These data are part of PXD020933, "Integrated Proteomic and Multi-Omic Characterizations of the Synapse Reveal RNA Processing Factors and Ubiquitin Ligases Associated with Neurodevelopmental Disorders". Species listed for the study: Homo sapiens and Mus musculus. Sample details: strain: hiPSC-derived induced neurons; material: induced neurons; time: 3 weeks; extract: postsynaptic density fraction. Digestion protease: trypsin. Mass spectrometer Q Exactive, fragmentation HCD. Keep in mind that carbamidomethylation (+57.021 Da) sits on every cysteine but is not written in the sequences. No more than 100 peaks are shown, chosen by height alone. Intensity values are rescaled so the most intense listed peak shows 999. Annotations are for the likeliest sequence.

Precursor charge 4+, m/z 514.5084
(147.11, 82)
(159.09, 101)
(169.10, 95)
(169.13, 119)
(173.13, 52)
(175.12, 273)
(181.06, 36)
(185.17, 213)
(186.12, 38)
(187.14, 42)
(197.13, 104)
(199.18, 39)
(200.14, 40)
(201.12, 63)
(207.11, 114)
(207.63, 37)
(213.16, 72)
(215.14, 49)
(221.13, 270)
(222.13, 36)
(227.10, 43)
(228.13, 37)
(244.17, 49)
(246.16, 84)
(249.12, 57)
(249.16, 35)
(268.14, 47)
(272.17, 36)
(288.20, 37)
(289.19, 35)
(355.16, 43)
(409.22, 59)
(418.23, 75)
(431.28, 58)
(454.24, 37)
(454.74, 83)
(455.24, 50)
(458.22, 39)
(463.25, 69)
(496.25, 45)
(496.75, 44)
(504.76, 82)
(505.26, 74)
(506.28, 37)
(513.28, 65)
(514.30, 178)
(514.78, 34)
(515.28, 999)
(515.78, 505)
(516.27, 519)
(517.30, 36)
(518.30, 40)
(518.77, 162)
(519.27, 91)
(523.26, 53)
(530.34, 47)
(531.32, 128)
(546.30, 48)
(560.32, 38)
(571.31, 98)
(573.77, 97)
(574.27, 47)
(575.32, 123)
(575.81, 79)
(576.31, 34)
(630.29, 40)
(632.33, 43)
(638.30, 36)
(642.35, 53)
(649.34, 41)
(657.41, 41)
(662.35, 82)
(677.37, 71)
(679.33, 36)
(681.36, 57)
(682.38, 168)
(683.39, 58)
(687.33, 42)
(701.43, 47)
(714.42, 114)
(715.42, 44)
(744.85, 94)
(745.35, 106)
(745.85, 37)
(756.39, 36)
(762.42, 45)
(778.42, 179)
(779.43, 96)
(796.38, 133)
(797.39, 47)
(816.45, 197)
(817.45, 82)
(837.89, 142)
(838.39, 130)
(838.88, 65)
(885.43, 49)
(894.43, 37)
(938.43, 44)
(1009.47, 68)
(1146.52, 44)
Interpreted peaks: y1 = 175.12, y3 = 431.28, y4 = 546.30, y7 = 938.43, y8 = 1009.47, y9 = 1146.52, y9(2+) = 573.77, y11(2+) = 687.33, y12(2+) = 744.85, y13(2+) = 837.89, y14(2+) = 894.43, y16(4+) = 496.75, b2 = 169.10, y3-NH3(2+) = 207.63, y14-H2O(2+) = 885.43, imm. W = 159.09, y9(2+) M+1 = 574.27, y12(2+) M+1 = 745.35, y12(2+) M+2 = 745.85, y13(2+) M+1 = 838.39, y13(2+) M+2 = 838.88
First choice: APVIWDNIHANDYDQKR
Estimated probability: 99%
Formula: C91H135N27O28
Monoisotopic mass: 2053.9970 Da
Precursor mass error: +3.6 ppm
Cleavages seen: 12 of 16
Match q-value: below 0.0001
Observed mass: 2054.004 Da
Order taken from the database: N7-I8, N11-Y13, Q15-K16